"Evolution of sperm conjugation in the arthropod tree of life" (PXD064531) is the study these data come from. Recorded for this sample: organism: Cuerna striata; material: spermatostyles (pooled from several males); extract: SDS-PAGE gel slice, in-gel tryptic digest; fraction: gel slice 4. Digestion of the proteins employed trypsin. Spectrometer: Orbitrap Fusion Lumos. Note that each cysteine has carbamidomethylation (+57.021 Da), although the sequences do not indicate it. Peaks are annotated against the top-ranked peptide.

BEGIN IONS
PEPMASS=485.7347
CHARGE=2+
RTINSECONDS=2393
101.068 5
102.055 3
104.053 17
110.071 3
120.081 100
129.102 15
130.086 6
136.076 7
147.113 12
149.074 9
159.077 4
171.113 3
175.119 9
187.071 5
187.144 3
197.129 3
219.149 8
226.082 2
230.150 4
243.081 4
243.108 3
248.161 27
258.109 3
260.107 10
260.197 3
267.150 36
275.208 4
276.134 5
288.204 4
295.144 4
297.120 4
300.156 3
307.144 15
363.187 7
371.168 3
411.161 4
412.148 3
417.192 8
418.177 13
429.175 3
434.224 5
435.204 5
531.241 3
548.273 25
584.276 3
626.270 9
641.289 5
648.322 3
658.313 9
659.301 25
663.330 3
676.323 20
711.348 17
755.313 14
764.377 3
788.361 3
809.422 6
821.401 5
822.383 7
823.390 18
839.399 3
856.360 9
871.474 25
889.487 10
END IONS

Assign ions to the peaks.
147.113 is y1 +K | 248.161 is y2 +T | 363.187 is y3 +D | 434.224 is y4 +A | 548.273 is y5 +N | 676.323 is y6 +Q | 823.390 is y7 +F | 295.144 is b2 +FF | 129.102 is y1-H2O | 130.086 is y1-NH3 | 230.150 is y2-H2O | 531.241 is y5-NH3 | 658.313 is y6-H2O | 659.301 is y6-NH3 | 267.150 is a2 | 159.077 is AD-CO internal | 187.071 is AD internal | 243.108 is QN internal | 276.134 is FQ internal | 429.175 is QNAD internal | 120.081 is immonium F

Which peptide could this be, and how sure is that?
FFQNADTK [99%]